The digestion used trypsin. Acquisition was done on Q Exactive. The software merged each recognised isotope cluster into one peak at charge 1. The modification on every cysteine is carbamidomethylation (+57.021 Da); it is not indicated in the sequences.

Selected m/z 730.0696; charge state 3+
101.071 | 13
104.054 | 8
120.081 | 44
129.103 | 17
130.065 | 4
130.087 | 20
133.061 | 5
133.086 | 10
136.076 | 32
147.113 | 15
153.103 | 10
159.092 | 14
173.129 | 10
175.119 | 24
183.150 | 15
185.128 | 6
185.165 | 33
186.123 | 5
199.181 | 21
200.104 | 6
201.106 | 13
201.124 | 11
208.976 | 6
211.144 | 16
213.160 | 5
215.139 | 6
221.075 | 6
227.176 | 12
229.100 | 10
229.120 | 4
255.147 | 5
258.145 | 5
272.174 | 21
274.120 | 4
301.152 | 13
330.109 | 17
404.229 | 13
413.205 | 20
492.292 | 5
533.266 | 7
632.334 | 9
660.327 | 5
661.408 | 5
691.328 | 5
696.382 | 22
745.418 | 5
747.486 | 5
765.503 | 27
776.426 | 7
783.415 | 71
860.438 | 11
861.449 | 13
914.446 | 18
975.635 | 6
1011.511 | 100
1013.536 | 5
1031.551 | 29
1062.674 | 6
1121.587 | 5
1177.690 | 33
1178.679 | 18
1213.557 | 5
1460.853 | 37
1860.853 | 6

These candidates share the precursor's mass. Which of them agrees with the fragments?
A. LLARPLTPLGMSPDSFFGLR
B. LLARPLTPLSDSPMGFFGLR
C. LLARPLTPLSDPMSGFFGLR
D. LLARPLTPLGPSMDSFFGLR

C, peptide LLARPLTPLSDPMSGFFGLR.

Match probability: 99%
Annotation: y9 = 1011.511 | y7 = 783.415 | immonium F = 120.081 | b11 = 1177.690 | b7 = 765.503 | y1 = 175.119 | y6 = 696.382 | a2 = 199.181 | PLSD internal = 413.205 | y8 = 914.446 | PL internal = 211.144 | PL-CO internal = 183.150 | PM-CO internal = 201.106 | b2 = 227.176 | LS internal = 201.124 | LS-CO internal = 173.129 | PM internal = 229.100 | immonium M = 104.054 | LT internal = 215.139 | b10 = 1062.674 | LA internal = 185.128 | b9 = 975.635 | y4 = 492.292 | y11 = 1213.557 | b7-H2O = 747.486